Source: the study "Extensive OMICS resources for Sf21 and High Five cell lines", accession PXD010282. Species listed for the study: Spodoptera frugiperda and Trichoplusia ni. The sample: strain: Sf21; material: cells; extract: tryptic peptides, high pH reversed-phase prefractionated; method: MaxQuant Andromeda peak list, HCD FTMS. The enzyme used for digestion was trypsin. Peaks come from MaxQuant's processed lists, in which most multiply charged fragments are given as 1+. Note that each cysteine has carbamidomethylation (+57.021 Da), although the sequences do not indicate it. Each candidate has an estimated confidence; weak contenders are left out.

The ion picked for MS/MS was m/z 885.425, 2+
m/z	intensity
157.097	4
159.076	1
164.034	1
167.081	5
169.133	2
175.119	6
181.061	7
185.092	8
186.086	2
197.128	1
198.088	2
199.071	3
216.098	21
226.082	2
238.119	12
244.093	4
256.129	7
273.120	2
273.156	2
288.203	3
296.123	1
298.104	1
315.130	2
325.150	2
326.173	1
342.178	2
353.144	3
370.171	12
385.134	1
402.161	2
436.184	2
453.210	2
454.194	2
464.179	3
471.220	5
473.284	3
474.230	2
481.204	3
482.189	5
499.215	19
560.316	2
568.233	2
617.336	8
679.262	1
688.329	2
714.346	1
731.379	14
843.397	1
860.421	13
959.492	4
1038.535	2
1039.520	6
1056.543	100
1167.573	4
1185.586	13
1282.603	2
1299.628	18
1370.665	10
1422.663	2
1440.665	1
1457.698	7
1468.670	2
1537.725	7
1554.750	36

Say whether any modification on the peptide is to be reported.
Nope.

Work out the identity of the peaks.
175.119 → y1
288.203 → y2
473.284 → y4
560.316 → y5
617.336 → y6
731.379 → y7
860.421 → y8
959.492 → y9
1056.543 → y10
1185.586 → y11
1299.628 → y12
1370.665 → y13
1457.698 → y14
1554.750 → y15
216.098 → b2
471.220 → b5
714.346 → y7-17
843.397 → y8-17
1038.535 → y10-18
1039.520 → y10-17
1167.573 → y11-18
1282.603 → y12-17
1440.665 → y14-17
1537.725 → y15-17
198.088 → b2-18
199.071 → b2-17
296.123 → b3-17
453.210 → b5-18
454.194 → b5-17
568.233 → b6-17
157.097 → internal-PS-28
159.076 → internal-SA
167.081 → internal-PS-18
169.133 → internal-PV-28
185.092 → internal-PS
186.086 → internal-AN
197.128 → internal-PV
226.082 → internal-NE-18
238.119 → internal-PSA-18
244.093 → internal-NE
256.129 → internal-PSA
273.120 → internal-SAN
315.130 → internal-ANE
326.173 → internal-EPV
370.171 → internal-PSAN
402.161 → internal-SANE
499.215 → internal-PSANE

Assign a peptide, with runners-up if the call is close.
1) SQPSANEPVENGSGQLR (99%)

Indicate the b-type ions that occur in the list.
b2 and b5.

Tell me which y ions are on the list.
y1, y2, y4, y5, y6, y7, y8, y9, y10, y11, y12, y13, y14 and y15.

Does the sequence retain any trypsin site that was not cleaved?
Zero missed sites.